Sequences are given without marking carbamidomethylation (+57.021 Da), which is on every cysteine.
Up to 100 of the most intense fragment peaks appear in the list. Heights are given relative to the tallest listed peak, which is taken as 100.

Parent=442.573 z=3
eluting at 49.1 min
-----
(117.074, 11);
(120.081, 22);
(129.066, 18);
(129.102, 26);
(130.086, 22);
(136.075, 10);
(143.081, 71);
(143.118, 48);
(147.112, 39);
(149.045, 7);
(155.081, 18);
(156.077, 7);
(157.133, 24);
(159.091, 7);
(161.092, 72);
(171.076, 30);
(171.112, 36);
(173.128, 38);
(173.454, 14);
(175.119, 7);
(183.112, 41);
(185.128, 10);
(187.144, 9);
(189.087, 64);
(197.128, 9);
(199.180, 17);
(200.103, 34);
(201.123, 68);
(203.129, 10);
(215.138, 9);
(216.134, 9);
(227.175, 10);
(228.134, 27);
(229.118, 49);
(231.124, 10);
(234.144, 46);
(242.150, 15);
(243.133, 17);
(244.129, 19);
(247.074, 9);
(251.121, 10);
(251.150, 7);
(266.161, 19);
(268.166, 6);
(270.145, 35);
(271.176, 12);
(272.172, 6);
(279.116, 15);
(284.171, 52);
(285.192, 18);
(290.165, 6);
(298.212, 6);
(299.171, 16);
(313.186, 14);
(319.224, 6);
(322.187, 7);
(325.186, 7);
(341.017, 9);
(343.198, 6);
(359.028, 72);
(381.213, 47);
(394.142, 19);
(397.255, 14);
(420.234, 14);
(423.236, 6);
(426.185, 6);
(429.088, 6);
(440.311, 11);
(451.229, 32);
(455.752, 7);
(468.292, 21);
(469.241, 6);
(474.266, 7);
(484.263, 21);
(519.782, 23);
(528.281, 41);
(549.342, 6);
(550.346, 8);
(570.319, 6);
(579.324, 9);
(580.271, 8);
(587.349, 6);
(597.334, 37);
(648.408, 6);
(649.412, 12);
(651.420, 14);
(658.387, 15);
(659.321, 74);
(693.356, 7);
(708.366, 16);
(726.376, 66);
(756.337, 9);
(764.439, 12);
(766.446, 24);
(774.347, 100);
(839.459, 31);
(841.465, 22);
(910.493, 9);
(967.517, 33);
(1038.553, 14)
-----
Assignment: STVAGALEEALHK [confident]
Modified residues: none; Formula: C57H96N16O20; Monoisotopic mass: 1324.6987 Da; Explained intensity: 38%; Bond coverage: 11 of 12; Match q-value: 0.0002; Protein match: Adenylyl-sulfate kinase (cysC, P0A6J2); Residues: 42-54; Organism: Escherichia coli; Order not shown by the fragments: S1-T2
Ions assigned: y1-H2O = 129.102, y1-NH3 = 130.086, y1 = 147.112, a2 = 161.092, b2-H2O = 171.076, b2 = 189.087, int(AGA) = 200.103, int(VAG) = 228.134, int(GAL) = 242.150, y2-H2O = 266.161, b3-H2O = 270.145, y2 = 284.171, y5-H2O²⁺ = 290.165, y5²⁺ = 299.171, int(AGAL) = 313.186, int(ALH) = 322.187, y3 = 397.255, y7²⁺ = 420.234, int(EALH) = 451.229, y8²⁺ = 455.752, y4 = 468.292, b6-H2O = 469.241, y9²⁺ = 484.263, y10²⁺ = 519.782, y5-H2O = 579.324, y5 = 597.334, y6-H2O = 708.366, y6 = 726.376, y7 = 839.459, y8 = 910.493, y9 = 967.517, y10 = 1038.553

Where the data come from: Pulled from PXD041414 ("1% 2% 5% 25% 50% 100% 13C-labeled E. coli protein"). The sample originates from Escherichia coli. Sample conditions: material: cells; medium: M9 minimal medium with glucose; extract: TCA-acetone protein extract, FASP tryptic digest; treatment: 13C-glucose labelling; dose: 5% 13C atom abundance. Enzyme used for proteolysis: trypsin. Fragmentation was carried out by HCD, with Orbitrap Fusion as the instrument.